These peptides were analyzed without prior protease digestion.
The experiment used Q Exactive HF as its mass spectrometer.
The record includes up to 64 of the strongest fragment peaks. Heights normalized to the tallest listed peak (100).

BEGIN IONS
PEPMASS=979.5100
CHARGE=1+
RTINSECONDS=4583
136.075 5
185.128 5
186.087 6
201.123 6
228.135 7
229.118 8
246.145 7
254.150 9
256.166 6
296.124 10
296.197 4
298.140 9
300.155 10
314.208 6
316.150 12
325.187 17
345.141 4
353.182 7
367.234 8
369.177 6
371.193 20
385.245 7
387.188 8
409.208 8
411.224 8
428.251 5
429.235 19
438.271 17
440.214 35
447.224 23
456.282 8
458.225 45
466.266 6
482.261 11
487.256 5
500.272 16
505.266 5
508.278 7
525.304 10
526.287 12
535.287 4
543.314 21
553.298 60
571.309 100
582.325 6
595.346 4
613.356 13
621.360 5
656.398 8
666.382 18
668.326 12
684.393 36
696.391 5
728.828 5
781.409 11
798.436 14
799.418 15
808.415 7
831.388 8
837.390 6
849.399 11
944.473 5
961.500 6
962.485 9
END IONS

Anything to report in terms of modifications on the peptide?
No, nothing to report.

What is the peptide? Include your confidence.
AAIDSLLNY (probable) or ELQSILNY (outside chance)
Different peptides fit this precursor.

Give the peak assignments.
136.075 [imm Y], 185.128 [int AI], 201.123 [int SL], 228.135 [int LN], 229.118 [int ID], 256.166 [b3], 296.124 [y2], 296.197 [int SLL-H2O], 298.140 [int IDS-H2O], 300.155 [int AID], 314.208 [int SLL], 316.150 [int IDS], 353.182 [b4-H2O], 371.193 [b4], 387.188 [int AIDS], 409.208 [y3], 428.251 [int SLLN], 429.235 [int IDSL], 440.214 [b5-H2O], 458.225 [b5], 505.266 [y4-NH3], 543.314 [a6], 553.298 [b6-H2O], 571.309 [b6], 656.398 [a7], 666.382 [b7-H2O], 684.393 [b7], 781.409 [b8-NH3], 798.436 [b8], 961.500 [precursor-H2O], 962.485 [precursor-NH3]

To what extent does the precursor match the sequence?
Theory gives m/z 979.5095; the error is then +0.5 ppm.

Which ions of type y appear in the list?
y2 and y3.